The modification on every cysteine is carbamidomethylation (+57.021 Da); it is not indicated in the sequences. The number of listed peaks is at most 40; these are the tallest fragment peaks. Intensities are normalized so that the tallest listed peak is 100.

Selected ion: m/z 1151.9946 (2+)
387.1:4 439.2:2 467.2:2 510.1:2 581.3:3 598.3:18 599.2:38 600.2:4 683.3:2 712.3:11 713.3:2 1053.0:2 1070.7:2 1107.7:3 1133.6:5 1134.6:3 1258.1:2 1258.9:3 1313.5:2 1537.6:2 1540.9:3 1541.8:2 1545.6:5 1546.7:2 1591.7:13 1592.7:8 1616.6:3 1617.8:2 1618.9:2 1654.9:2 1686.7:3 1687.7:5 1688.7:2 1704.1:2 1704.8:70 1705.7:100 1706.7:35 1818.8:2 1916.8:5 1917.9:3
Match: EQNLIPADDSDDDYIPDPEAA, probability 90%
Modifications: none | Formula: C97H143N23O42 | Bond coverage: 7 of 20 | Taxon: Chlamydomonas reinhardtii
Peak identities:
y4	387.1
b4-H2O	467.2
b5	598.3
y6	599.2
y6 13C	600.2
y7	712.3
y7 13C	713.3
b12	1313.5
y14	1537.6
b14	1591.7
b14 13C	1592.7
b15-H2O	1686.7
b15	1704.8
y16	1705.7
y16 13C	1706.7
y17	1818.8
b17	1916.8
b17 13C	1917.9

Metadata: The sample under study is from Chlamydomonas reinhardtii. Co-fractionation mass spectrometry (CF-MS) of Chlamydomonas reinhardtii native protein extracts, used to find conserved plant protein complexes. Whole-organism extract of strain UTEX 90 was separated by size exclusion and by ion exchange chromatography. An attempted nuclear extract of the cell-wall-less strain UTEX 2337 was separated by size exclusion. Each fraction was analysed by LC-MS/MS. Sample conditions: run type: fraction series; material: whole cells; fraction: 50. Protease used: trypsin. The experiment used CID for fragmentation. Expect fragment mass errors of up to 0.5 m/z.